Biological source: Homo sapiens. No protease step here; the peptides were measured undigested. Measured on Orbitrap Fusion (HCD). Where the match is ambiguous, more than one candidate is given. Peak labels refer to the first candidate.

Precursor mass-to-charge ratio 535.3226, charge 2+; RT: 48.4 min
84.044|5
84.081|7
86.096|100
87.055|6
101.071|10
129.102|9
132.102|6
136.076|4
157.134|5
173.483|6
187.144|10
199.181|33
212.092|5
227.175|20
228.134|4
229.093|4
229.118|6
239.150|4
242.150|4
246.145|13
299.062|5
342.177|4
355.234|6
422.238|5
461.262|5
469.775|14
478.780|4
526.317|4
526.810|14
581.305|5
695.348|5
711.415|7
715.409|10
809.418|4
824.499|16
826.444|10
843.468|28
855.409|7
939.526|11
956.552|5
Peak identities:
ion	m/z
immonium Q-NH3	84.044
immonium K-NH3	84.081
immonium L/I	86.096
immonium N	87.055
immonium Q	101.071
y(1)	132.102
a(2)	199.181
b(2)	227.175
y(2)-H2O	228.134
NN internal	229.093
y(2)-NH3	229.118
LQ internal	242.150
y(2)	246.145
NNL internal	342.177
b(3)	355.234
y(7)++	422.238
b(8)-NH3++	461.262
b(8)++	469.775
y(8)++	478.780
precursor-H2O++	526.317
precursor-NH3++	526.810
b(6)	711.415
y(6)	715.409
b(7)	824.499
y(7)-NH3	826.444
y(7)	843.468
y(8)-NH3	939.526
y(8)	956.552
Ranking:
#1 ILQKNNLNL | 99%
Mass error: +1.4 ppm
Intensity explained: 84%
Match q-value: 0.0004
Source protein: Alanyl-tRNA editing protein Aarsd1 (AARSD1, Q9BTE6)
Position in protein: 284-292
Precursor neutral mass: 1068.631 Da